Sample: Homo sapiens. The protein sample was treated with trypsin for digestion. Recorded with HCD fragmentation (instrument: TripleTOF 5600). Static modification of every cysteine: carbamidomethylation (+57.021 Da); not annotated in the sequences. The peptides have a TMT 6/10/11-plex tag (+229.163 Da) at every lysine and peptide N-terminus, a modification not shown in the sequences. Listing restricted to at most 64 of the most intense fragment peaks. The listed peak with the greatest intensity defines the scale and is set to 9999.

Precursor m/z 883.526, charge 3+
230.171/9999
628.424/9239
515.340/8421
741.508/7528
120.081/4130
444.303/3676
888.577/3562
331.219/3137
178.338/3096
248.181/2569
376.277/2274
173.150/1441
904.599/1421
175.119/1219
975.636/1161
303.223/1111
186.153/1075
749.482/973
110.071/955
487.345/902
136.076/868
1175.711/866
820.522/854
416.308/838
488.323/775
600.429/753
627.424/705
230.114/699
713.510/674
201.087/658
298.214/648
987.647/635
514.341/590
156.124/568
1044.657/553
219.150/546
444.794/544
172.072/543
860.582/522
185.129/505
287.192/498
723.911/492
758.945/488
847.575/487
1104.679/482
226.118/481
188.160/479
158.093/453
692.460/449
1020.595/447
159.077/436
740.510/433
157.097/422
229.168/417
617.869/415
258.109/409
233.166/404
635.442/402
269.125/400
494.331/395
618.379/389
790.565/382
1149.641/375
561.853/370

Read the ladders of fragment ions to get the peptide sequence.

The precursor at m/z 883.526 with charge 3+ has a neutral mass of 2647.556 Da.

Stepping through the y ions from the C-terminus, beginning from water plus a proton (19.018):
y1 376.277: +357.259 = K(+229.16)
y3 790.565: +414.288 = possibly G + K(+229.16)
y4 847.575: +57.010 = G
y5 904.599: +57.024 = G
y6 975.636: +71.037 = A
y7 1104.679: +129.043 = E
y8 1175.711: +71.032 = A
From the final y ion to the whole peptide (MH+): 1472.85 = a stretch of undetermined residues

From the N-terminus, the b series, with one proton (1.007) as its origin:
b1 331.219: +330.212 = T with the terminal +229.16
b2 444.303: +113.084 = L/I
b3 515.340: +71.037 = A
b4 628.424: +113.084 = L/I
b5 741.508: +113.084 = L/I
b6 888.577: +147.069 = F
b7 987.647: +99.070 = V
b8 1044.657: +57.010 = G

b 1044.657 plus y 1175.711 differs from the neutral mass plus two protons by 429.20 = a stretch of undetermined residues

Reading, N- to C-terminus: TLALLFVG{429.20}AEAGG{414.288}K (unresolved stretches are given as masses). L = Leu or Ile.

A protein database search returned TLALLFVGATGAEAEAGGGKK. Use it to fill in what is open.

429.20 = ATGAE (calculated 429.186)
414.288 = GK[TMT6plex] (calculated 414.279)
The peptide's calculated mass is 2647.552 Da.

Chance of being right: 99%
Peak identities: 120.081 -> Imm-F; 157.097 -> int VG; 159.077 -> int TG; 172.072 -> int GGG; 185.129 -> int LA; 201.087 -> int AE; 230.114 -> int GAT; 230.171 -> whole tag; 258.109 -> int GAE; 298.214 -> int LAL; 303.223 -> a1; 331.219 -> b1; 376.277 -> y1; 416.308 -> a2; 444.303 -> b2; 487.345 -> a3; 488.323 -> y6^2; 515.340 -> b3; 600.429 -> a4; 628.424 -> b4; 713.510 -> a5; 741.508 -> b5; 790.565 -> y3; 847.575 -> y4; 860.582 -> a6; 888.577 -> b6; 904.599 -> y5; 975.636 -> y6; 987.647 -> b7; 1044.657 -> b8; 1104.679 -> y7; 1175.711 -> y8